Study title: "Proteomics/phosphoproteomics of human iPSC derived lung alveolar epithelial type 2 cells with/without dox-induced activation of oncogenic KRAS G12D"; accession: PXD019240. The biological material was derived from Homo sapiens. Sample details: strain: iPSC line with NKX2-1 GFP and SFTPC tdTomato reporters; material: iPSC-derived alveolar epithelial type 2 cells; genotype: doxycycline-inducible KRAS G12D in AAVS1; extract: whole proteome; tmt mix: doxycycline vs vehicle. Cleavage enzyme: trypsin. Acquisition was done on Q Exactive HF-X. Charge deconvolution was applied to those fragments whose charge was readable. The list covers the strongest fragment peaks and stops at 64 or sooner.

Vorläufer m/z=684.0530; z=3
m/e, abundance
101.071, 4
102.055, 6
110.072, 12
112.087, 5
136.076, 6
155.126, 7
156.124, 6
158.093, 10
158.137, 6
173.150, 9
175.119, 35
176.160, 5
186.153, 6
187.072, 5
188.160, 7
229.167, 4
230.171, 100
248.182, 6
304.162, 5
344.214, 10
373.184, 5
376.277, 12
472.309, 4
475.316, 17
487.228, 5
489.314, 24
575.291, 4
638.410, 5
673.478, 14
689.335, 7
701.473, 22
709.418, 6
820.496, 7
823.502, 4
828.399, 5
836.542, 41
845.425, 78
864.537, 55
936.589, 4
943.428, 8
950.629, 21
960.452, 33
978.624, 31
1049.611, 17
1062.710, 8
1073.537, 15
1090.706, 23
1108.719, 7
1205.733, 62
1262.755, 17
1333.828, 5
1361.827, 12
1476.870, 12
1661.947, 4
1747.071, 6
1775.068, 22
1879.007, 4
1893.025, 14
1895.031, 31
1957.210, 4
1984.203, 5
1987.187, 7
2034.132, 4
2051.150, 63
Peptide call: [TMT6plex]-NK[TMT6plex]YLIN[Deamidated]GVNANNTR [secure]
PTMs: a TMT 6/10/11-plex tag on the N-terminus, a TMT 6/10/11-plex tag on K2 and deamidation on N6; Chemical formula: C83[13C]8H150N24[15N]2O27; Monoisotopic mass: 2049.1373 Da; From protein: Structural maintenance of chromosomes protein 2 (SMC2, O95347); Residues: 113-126; Residues the ladder does not order: A10-T13
Annotation:
- y1, 175.119
- y5, 575.291
- y6, 689.335
- y8, 845.425
- y9, 960.452
- y10, 1073.537
- b1, 344.214
- b2, 701.473
- b3, 864.537
- b4++, 489.314
- b5, 1090.706
- b6, 1205.733
- b7, 1262.755
- b8, 1361.827
- y1-NH3, 158.093
- y3-NH3, 373.184
- y4-NH3, 487.228
- y8-NH3, 828.399
- y9-NH3, 943.428
- a2, 673.478
- a3, 836.542
- a5, 1062.710
- a8, 1333.828
- Imm-R-NH3, 112.087
- Imm-Y, 136.076
- cleaved tag, 230.171